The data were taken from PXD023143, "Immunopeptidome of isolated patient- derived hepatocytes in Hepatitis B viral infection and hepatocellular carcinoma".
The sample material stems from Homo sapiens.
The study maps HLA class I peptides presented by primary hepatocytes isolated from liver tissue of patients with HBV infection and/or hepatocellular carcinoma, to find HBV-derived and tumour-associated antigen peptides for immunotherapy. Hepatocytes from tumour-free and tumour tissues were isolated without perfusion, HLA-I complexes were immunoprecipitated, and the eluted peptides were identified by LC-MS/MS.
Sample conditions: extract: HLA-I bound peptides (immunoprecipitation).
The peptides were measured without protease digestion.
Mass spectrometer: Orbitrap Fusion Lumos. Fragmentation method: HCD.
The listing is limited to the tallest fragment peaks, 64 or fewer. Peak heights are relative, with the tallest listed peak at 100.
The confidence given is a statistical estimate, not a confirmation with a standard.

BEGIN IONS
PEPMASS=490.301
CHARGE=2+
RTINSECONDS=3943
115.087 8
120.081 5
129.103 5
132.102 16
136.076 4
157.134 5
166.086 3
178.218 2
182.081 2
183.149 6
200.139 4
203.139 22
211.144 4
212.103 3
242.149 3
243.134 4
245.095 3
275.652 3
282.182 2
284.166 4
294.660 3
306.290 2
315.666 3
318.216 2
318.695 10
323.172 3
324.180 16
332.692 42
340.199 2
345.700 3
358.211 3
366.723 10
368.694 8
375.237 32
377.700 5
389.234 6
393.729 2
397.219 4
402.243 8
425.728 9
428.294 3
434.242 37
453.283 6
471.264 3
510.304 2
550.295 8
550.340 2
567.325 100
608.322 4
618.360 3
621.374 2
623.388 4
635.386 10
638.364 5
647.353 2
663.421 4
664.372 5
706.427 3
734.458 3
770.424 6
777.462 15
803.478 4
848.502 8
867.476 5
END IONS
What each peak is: 132.102: y1 +L; 203.139: y2 +A; 212.103: b2 +NP; 340.199: b3 +K; 453.283: b4 +I; 567.325: b5 +N; 284.166: b5 2+; 664.372: b6 +P; 332.692: b6 2+; 777.462: b7 +L; 389.234: b7 2+; 848.502: b8 +A; 323.172: b3-NH3; 550.295: b5-NH3; 275.652: b5-NH3 2+; 647.353: b6-NH3; 324.180: b6-NH3 2+; 282.182: internal PLA; 663.421: internal PKINPL
ID: NPKINPLAL
Confidence: secure
Intensity explained: 51%
Backbone bonds with an ion: 7 of 8
Protein match: Apolipoprotein B-100 (APOB, P04114)
Location: 2816-2824
Protein's organism: Homo sapiens
Observed mass: 978.587 Da
Residues the ladder does not order: N1-P2
Probably co-isolated: IPM(+15.99)IIHQL/2 at m/z 490.78, with 211.144: b2; 397.219: y3; 471.264: b4; 510.304: y4; 623.388: y5; 770.424: y6; 867.476: y7